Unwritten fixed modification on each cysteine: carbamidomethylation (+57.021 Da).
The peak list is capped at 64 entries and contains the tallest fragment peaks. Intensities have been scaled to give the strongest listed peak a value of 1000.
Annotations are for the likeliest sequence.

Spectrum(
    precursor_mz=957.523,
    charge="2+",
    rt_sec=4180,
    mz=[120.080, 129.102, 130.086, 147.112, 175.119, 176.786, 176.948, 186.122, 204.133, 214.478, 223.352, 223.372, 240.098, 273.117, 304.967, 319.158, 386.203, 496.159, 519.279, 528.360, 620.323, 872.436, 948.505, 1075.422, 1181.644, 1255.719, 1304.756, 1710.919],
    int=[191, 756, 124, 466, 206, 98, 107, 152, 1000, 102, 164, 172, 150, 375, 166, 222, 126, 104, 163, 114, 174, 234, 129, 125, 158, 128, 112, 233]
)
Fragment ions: 147.112: y1, 204.133: y2, 319.158: y3, 519.279: y5, 620.323: y6, 1255.719: y12, 273.117: b3, 386.203: b4, 872.436: b8, 1181.644: b11, 1710.919: b16, 129.102: y1-18, 130.086: y1-17, 186.122: y2-18, 948.505: prec-18^2+
Shortlist:
- SANICIGRPVLLTSLDGK (confidence 99%)
Modified residues: only the fixed ones; Molecular formula: C82H144N24O26S; Intensity explained: 71%; Bonds covered: 10 of 17; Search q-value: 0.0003; Species: Mus musculus; Residues the ladder does not order: S1-N3, C5-I6, G7-R8, P9-L11, S14-L15

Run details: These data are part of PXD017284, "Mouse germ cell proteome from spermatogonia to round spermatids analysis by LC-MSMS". The sample was taken from Mus musculus. Experimental condition: material: male germ cells; fraction: fraction 5. The peptides come from proteins digested with trypsin. Note that the data were acquired on Q Exactive HF with HCD fragmentation.